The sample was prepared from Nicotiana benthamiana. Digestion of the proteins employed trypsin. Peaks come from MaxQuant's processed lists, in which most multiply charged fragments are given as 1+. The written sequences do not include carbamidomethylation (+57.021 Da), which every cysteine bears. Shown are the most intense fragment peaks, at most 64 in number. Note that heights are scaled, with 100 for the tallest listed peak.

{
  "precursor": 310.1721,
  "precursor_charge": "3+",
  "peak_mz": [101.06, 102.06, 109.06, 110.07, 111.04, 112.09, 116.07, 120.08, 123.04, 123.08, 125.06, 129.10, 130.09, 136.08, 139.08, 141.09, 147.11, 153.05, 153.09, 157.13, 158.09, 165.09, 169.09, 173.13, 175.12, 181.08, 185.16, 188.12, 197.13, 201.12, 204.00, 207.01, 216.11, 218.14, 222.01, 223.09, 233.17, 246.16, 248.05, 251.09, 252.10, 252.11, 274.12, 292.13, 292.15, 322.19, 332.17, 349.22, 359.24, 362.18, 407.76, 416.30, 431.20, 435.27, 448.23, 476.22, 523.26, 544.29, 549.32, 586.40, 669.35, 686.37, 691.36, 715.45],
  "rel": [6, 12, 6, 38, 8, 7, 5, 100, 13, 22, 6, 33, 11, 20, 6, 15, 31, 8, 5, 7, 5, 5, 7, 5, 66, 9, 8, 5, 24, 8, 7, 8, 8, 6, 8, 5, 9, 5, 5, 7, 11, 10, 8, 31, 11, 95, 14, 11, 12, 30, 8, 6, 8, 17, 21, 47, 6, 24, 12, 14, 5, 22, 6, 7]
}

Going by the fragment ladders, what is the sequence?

Precursor at m/z 310.1721 and 3+, hence neutral mass 927.494 Da.

Take water plus a proton (19.018) as the start and read the y series from the C-terminus:
y1 175.12: +156.10 = R
y2 322.19: +147.07 = F
y3 435.27: +113.08 = L/I
y4 549.32: +114.05 = N
y5 686.37: +137.05 = H
Gap from the last y ion to MH+: 242.13 = a gap that may be E + L/I, or K + N (this step gives no order)

Result: [gap 242.13]HNLFR, incomplete where a mass is shown. I and L are not distinguished.

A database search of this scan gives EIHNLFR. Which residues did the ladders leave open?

EI weighs 242.127, for the gap of 242.13.
Calculated mass 927.493 Da; observed 927.494 Da.

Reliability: confident
Labelled peaks:
- immonium F, 120.08
- y2, 322.19
- y1, 175.12
- b4-H2O, 476.22
- immonium H, 110.07
- b3-H2O, 362.18
- y5, 686.37
- y3, 435.27
- a1, 102.06
- y4, 549.32
- int HN, 252.11
- immonium R-NH3, 112.09
- y3²⁺, 218.14
- y1-NH3, 158.09
- y5-NH3, 669.35